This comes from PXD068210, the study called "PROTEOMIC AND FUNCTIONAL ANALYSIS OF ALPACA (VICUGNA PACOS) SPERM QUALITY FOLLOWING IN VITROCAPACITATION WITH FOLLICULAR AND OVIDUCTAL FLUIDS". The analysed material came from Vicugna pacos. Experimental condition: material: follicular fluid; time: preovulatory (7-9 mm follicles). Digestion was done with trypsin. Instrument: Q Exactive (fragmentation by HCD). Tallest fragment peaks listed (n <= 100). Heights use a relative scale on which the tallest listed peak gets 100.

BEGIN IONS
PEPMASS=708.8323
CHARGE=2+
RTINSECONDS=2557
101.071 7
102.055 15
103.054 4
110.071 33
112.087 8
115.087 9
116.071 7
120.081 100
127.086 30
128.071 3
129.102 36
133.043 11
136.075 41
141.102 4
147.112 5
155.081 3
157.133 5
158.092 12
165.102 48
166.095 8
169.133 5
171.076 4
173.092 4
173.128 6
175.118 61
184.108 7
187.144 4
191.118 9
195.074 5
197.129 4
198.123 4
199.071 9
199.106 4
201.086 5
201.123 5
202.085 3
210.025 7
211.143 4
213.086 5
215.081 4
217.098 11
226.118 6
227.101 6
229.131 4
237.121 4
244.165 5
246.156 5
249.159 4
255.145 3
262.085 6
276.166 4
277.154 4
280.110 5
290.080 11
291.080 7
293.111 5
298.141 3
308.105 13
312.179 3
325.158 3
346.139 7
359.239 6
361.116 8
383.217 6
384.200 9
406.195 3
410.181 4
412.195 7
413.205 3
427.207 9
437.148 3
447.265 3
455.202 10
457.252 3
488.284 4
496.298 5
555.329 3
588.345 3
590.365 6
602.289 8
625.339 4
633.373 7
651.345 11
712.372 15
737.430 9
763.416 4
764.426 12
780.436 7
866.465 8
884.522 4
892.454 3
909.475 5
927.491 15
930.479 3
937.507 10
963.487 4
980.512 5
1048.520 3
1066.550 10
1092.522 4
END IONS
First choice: FC[+57.0215]EAEFSVK[+43.0058]TR
Probability: 90%
PTMs: carbamidomethylation on C2 and carbamylation on K9; Formula: C61H93N17O20S; Theoretical neutral mass: 1415.6504 Da; Mass error: -0.2 ppm; Bond coverage: 7 of 10; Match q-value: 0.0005; Species: Vicugna pacos; Order not shown by the fragments: F1-C2, F6-V8
Explained peaks: y1 (175.118), y2 (276.166), y3 (447.265), y6 (780.436), y7 (909.475), y8 (980.512), b2 (308.105), b3 (437.148), y1-NH3 (158.092), y7-NH3 (892.454), y8-NH3 (963.487), y9-NH3 (1092.522), a2 (280.110), int C[+57.0215]EA (361.116), imm E (102.055), imm R-NH3 (112.087), imm F (120.081), imm C(cam) (133.043)